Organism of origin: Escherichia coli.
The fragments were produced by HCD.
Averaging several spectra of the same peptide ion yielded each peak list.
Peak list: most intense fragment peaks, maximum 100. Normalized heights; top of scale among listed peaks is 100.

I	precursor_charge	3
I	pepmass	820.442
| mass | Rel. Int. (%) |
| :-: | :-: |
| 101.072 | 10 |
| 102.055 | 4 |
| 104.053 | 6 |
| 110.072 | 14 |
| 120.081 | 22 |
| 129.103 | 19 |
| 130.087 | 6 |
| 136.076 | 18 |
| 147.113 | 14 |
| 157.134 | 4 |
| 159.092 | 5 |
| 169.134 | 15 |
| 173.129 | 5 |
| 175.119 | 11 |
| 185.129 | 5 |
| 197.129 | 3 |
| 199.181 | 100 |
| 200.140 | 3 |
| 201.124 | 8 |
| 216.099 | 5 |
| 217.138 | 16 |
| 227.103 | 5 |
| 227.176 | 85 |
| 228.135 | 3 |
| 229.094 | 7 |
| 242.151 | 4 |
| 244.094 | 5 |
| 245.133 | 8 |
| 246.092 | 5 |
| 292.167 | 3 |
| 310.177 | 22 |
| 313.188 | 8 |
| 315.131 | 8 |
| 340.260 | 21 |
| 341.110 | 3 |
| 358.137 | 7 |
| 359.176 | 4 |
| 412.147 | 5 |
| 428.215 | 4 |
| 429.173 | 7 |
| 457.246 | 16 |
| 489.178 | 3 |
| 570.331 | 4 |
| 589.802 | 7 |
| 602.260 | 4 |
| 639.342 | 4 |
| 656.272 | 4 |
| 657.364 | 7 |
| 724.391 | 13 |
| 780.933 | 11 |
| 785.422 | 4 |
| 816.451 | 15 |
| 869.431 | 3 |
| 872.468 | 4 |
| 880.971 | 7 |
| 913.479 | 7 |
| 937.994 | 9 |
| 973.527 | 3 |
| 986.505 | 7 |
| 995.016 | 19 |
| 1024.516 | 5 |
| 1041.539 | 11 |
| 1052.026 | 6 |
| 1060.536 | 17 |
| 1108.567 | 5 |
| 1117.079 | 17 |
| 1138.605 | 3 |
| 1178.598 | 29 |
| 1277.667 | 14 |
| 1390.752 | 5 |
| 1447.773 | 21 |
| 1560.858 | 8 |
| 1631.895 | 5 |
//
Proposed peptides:
#1 IILMNNEALGLVHQQQSLFYK - almost certain
Modifications: none; Elemental formula: C112H179N29O31S; Monoisotopic mass: 2458.3043 Da; Intensity explained: 90%; Bond coverage: 19 of 20; Order not shown by the fragments: none
Explained peaks: 147.113 [y1 +K]; 310.177 [y2 +Y]; 457.246 [y3 +F]; 570.331 [y4 +L]; 657.364 [y5 +S]; 785.422 [y6 +Q]; 913.479 [y7 +Q]; 1041.539 [y8 +Q]; 1178.598 [y9 +H]; 589.802 [y9^2]; 1277.667 [y10 +V]; 639.342 [y10^2]; 1390.752 [y11 +L]; 1447.773 [y12 +G]; 724.391 [y12^2]; 1560.858 [y13 +L]; 780.933 [y13^2]; 1631.895 [y14 +A]; 816.451 [y14^2]; 880.971 [y15^2 +E]; 937.994 [y16^2 +N]; 995.016 [y17^2 +N]; 1060.536 [y18^2 +M]; 1117.079 [y19^2 +L]; 227.176 [b2 +II]; 340.260 [b3 +L]; 129.103 [y1-18]; 130.087 [y1-17]; 292.167 [y2-18]; 1024.516 [y8-17]; 872.468 [y15-17^2]; 986.505 [y17-17^2]; 1052.026 [y18-17^2]; 1108.567 [y19-17^2]; 199.181 [a2]; 157.134 [internal-AL-28]; 173.129 [internal-SL-28]; 185.129 [internal-AL]; 201.124 [internal-SL]; 216.099 [internal-QS]; 217.138 [internal-LM-28]; 229.094 [internal-NN]; 242.151 [internal-ALG]; 244.094 [internal-NE]; 245.133 [internal-LM]; 246.092 [internal-MN]; 315.131 [internal-NEA]; 358.137 [internal-NNE]; 359.176 [internal-LMN]; 428.215 [internal-NEAL]; 429.173 [internal-NNEA]; 489.178 [internal-MNNE]; 101.072 [imm(Q)]; 102.055 [imm(E)]; 104.053 [imm(M)]; 110.072 [imm(H)]; 120.081 [imm(F)]; 136.076 [imm(Y)]